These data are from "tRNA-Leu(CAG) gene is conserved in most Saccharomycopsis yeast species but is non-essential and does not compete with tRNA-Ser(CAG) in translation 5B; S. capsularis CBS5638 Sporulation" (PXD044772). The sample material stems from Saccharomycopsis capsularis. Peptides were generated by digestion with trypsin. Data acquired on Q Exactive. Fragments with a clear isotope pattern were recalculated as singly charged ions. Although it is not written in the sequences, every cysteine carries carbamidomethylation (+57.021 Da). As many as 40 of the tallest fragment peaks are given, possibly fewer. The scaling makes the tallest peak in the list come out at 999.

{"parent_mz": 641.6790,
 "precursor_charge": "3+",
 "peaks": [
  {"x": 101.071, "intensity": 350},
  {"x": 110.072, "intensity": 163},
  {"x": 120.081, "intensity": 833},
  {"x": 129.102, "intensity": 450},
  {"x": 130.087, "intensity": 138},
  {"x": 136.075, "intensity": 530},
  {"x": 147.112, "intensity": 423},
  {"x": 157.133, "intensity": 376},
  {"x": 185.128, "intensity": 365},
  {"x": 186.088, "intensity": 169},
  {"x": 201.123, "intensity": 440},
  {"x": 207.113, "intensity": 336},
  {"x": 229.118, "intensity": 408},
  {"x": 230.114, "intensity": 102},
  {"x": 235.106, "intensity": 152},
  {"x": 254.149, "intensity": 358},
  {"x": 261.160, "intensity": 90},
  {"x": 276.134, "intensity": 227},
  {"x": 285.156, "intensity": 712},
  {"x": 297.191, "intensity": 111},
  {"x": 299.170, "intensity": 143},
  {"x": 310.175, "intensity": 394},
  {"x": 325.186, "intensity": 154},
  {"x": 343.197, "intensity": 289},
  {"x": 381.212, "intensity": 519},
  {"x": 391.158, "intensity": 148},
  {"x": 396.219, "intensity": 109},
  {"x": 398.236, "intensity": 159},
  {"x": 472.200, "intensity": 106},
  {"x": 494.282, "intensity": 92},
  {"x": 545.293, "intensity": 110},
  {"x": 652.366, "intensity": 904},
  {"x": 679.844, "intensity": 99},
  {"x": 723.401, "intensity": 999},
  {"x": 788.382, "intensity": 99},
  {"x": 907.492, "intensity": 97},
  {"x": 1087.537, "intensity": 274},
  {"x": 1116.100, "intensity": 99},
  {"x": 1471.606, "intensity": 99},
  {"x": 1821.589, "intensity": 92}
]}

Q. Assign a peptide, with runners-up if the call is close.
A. VGQLFQDLDALAGTIAYK, very strong

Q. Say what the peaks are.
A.
723.401 → y7+
652.366 → y6+
120.081 → imm F
285.156 → b3+
136.075 → imm Y
381.212 → y3+
129.102 → a2+
201.123 → internal DL-CO
147.112 → y1+
229.118 → internal DL
310.175 → y2+
157.133 → internal AL-CO
185.128 → internal AL
101.071 → imm Q
207.113 → internal AY-CO
343.197 → internal LAGT
1087.537 → b10+
276.134 → internal FQ
186.088 → internal GQ
398.236 → b4+
235.106 → internal AY
391.158 → internal FQD
299.170 → internal GQL
130.087 → y1-NH3+
472.200 → internal QDLD
230.114 → internal AGT
261.160 → internal LF

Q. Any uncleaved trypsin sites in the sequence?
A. None present.

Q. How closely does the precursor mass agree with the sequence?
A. The computed m/z is 641.6789; the error is therefore +0.1 ppm.

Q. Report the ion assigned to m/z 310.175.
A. Assignment for m/z 310.175: y2+, i.e. the last 2 residues (YK), charge 1+.